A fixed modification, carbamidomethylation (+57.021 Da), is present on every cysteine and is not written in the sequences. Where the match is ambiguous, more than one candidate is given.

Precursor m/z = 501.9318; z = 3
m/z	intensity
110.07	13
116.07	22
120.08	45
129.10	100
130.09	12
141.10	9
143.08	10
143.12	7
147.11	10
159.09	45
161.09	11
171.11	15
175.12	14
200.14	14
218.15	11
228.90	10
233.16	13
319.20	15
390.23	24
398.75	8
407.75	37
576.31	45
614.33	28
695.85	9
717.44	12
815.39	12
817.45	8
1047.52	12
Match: IGSAKDN[Deamidated]GAIWATAK (good)
Elemental formula: C66H106N18O22 | Monoisotopic mass: 1502.7729 Da | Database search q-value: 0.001 | Measured neutral mass: 1502.774 Da | Stretches of unproven order: S3-K5, D6-N7, G8-A9
Marked peaks: 129.10 -> y1-H2O | 576.31 -> y5 | 159.09 -> immonium W | 390.23 -> y4 | 171.11 -> b2 | 319.20 -> y3 | 200.14 -> y2-H2O | 1047.52 -> y10 | 815.39 -> b9 | 130.09 -> y1-NH3 | 218.15 -> y2 | 147.11 -> y1 | 695.85 -> y14(2+) | 817.45 -> y8 | 143.12 -> a2

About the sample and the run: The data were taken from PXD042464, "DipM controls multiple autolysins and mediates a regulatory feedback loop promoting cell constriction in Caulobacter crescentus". The sample under study is from Caulobacter vibrioides. Recorded for this sample: strain: NA1000 derivative; material: cells; extract: anti-FLAG co-immunoprecipitation after formaldehyde crosslinking. Digestion enzyme: trypsin. Acquisition details: instrument Q Exactive Plus, fragmentation HCD.